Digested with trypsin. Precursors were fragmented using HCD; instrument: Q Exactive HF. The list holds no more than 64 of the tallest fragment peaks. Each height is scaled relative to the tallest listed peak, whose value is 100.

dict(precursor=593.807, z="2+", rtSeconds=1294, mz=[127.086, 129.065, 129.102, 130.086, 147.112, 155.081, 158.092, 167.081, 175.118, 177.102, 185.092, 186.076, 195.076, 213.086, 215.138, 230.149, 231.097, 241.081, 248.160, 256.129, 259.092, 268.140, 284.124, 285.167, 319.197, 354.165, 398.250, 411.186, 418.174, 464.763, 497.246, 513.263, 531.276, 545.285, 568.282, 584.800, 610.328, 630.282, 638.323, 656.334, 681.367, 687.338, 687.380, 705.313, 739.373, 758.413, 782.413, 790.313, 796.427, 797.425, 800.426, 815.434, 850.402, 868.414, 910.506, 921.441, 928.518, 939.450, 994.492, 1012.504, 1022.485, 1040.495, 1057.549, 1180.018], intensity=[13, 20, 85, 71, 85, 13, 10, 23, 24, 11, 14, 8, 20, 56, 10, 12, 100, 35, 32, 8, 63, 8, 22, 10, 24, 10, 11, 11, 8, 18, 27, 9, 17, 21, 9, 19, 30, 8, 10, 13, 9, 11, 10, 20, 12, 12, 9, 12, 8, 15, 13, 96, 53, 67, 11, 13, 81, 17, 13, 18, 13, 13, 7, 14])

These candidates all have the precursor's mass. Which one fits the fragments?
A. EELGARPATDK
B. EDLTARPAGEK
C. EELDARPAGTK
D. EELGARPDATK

D
The b and y ions that match come to 11 for A, 3 for B, 9 for C and 14 for D.

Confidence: secure, 99%
Fragment ions: 147.11 y(1), 248.16 y(2), 319.20 y(3), 531.28 y(5), 687.38 y(6), 758.41 y(7), 815.43 y(8), 928.52 y(9), 464.76 y(9)++, 259.09 b(2), 656.33 b(6), 868.41 b(8), 939.45 b(9), 1040.50 b(10), 129.10 y(1)-H2O, 130.09 y(1)-NH3, 230.15 y(2)-H2O, 513.26 y(5)-H2O, 797.43 y(8)-H2O, 910.51 y(9)-H2O, 241.08 b(2)-H2O, 354.17 b(3)-H2O, 411.19 b(4)-H2O, 638.32 b(6)-H2O, 850.40 b(8)-H2O, 921.44 b(9)-H2O, 1022.49 b(10)-H2O, 231.10 a(2), 1012.50 a(10), 584.80 parent-H2O++, 129.07 internal GA, 185.09 internal PD-CO, 213.09 internal PD, 284.12 internal PDA, 285.17 internal GAR, 398.25 internal LGAR